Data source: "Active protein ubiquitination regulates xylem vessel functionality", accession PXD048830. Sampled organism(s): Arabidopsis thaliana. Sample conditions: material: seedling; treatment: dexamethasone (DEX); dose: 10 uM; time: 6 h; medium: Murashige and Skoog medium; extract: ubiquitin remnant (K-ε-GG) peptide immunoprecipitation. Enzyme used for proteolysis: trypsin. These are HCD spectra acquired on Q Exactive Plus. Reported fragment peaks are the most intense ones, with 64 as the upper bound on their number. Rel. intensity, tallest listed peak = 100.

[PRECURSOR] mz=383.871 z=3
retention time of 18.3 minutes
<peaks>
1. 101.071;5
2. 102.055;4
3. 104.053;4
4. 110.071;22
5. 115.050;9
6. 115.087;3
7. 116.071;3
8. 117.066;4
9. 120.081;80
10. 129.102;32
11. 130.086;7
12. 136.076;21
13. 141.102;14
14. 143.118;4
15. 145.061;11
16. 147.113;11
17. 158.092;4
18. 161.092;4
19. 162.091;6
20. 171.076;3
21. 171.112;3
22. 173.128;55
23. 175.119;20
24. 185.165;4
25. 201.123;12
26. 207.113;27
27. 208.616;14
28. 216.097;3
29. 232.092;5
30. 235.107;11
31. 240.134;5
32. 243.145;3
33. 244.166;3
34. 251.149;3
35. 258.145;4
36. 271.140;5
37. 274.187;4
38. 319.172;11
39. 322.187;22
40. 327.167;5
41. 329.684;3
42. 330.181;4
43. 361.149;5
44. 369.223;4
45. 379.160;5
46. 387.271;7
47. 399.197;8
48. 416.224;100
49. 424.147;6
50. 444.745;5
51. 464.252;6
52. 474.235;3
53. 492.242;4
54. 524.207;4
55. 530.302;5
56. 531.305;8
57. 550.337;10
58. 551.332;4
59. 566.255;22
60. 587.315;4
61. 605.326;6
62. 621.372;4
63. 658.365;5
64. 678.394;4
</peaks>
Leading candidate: FSGSLK[GG]PGSR, confident, 99%
PTMs: a diglycine remnant of ubiquitin on K6
Chemical formula: C49H80N16O16
Calculated monoisotopic mass: 1148.5938 Da
Cleavages seen: 6 of 9
Measured neutral mass: 1148.591 Da
Peak identities:
117.066 → internal-SG-CO
120.081 → F immonium
145.061 → internal-SG
158.092 → y1-NH3
173.128 → internal-SL-CO
175.119 → y1
201.123 → internal-SL
207.113 → a2
208.616 → y4++
232.092 → internal-SGS
235.107 → b2
240.134 → internal-GSL-H2O
258.145 → internal-GSL
319.172 → y3
329.684 → y5++
361.149 → b4-H2O
379.160 → b4
399.197 → y4-NH3
416.224 → y4
464.252 → a5
474.235 → b5-H2O
492.242 → b5
658.365 → y5